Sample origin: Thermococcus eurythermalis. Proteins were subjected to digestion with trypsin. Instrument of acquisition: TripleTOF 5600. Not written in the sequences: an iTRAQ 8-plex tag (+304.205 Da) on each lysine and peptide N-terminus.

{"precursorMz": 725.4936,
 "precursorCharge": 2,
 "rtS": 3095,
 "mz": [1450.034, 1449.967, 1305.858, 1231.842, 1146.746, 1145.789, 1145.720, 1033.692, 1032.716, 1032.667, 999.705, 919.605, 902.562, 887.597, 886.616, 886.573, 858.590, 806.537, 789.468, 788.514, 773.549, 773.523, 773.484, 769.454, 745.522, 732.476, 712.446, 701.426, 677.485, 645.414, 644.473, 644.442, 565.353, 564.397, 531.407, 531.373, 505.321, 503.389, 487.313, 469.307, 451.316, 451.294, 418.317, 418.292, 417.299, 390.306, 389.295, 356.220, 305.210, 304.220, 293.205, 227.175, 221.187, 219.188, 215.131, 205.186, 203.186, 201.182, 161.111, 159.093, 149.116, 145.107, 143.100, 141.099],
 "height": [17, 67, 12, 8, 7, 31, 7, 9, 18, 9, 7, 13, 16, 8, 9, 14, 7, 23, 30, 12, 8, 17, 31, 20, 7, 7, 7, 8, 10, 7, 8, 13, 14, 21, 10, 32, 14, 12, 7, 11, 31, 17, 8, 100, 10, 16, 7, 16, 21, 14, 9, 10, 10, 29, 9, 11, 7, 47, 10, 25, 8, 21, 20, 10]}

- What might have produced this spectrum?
  1) LLIEIIK, very strong, 99%

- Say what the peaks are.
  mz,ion
305.210,intact tag
356.220,internal-LIE
390.306,a1
418.292,b1
451.294,y5-H2O²⁺
451.316,y1
469.307,internal-LIEI
503.389,a2
531.373,b2
564.397,y2
644.473,b3
677.485,y3
773.523,b4
788.514,y4-H2O
806.537,y4
858.590,a5
886.573,b5
902.562,y5-NH3
919.605,y5
999.705,b6
1032.716,y6
1449.967,precursor

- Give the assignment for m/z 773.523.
  m/z 773.523 is due to b4, that is, the first 4 residues (LLIE), charge 1+.

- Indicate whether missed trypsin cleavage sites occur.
  There are none.